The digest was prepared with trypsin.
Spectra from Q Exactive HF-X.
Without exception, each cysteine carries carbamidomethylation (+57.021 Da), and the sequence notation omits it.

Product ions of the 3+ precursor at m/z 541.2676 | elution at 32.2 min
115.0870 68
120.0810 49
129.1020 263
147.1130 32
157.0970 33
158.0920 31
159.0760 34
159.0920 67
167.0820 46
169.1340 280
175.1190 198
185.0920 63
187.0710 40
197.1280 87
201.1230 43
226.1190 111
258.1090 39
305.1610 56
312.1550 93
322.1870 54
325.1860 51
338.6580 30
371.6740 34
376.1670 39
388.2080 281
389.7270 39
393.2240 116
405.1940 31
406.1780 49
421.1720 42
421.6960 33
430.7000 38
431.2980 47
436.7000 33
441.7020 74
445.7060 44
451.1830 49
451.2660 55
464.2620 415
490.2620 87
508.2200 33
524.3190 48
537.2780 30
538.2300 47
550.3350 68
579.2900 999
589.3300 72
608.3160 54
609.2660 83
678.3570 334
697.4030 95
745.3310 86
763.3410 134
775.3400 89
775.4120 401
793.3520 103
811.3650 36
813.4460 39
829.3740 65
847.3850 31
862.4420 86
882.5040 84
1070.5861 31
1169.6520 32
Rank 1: WK(+162.05)DAPSPVDAAFR (prob. 85%)
Precursor error: +1.6 ppm | Bonds covered: 8 of 12 | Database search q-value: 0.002 | Order not fixed by the main ion series: W1-P5
Identified fragments:
ion	m/z
imm(F)	120.0810
PS-CO internal	157.0970
y1-NH3	158.0920
DA-CO internal	159.0760
imm(W)	159.0920
PS-H2O internal	167.0820
PV-CO internal	169.1340
y1	175.1190
PS internal	185.0920
DA internal	187.0710
PV internal	197.1280
DAA internal	258.1090
y2-NH3	305.1610
PVD internal	312.1550
y2	322.1870
b5-H2O²⁺	371.6740
y7²⁺	388.2080
y3	393.2240
y4	464.2620
y5	579.2900
y6	678.3570
y7	775.4120
b6-H2O	829.3740
b6	847.3850
y8	862.4420